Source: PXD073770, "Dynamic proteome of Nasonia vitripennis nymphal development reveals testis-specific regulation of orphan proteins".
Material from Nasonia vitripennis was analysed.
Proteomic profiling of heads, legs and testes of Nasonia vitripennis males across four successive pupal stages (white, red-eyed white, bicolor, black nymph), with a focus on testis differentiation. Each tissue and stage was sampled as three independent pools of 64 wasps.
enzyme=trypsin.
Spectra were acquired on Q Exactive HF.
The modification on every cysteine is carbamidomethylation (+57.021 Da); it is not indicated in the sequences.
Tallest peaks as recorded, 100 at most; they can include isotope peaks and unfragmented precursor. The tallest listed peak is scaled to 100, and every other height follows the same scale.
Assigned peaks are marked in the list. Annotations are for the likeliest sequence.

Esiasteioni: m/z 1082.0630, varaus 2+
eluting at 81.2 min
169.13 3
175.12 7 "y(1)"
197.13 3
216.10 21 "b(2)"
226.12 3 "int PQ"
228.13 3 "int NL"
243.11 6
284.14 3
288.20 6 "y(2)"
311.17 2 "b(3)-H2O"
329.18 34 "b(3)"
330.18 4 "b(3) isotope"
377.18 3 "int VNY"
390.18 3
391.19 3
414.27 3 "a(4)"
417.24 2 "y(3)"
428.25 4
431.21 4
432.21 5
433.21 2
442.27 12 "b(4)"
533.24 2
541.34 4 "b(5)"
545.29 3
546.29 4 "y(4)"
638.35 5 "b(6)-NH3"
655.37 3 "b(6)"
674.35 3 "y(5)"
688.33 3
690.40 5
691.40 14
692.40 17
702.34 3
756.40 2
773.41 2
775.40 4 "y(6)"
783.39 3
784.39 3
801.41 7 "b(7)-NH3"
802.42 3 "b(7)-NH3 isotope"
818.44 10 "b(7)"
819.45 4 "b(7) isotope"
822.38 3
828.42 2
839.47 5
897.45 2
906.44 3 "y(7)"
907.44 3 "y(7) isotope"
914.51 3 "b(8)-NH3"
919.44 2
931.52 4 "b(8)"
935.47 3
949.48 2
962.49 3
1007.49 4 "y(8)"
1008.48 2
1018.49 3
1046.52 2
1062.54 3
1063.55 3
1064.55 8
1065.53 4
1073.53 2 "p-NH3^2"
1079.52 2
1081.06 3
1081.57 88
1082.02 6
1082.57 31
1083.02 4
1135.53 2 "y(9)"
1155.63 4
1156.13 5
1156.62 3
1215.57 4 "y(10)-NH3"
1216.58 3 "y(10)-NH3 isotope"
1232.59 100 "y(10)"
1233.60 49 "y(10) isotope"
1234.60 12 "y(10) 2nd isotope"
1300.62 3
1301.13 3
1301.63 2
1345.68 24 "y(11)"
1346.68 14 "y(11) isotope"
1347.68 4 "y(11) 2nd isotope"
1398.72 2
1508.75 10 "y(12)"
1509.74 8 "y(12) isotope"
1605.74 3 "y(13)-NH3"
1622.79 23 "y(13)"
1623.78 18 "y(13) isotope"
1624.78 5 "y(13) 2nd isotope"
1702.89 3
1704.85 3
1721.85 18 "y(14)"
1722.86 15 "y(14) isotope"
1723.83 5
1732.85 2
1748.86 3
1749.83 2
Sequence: TNLIVNYLPQTMTQEEIR - firm, 99%
Mods: none
Mass error: +3.4 ppm
Matched intensity: 60%
Bonds covered: 16 of 17
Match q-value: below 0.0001
Residues whose order the peaks leave open: T1-N2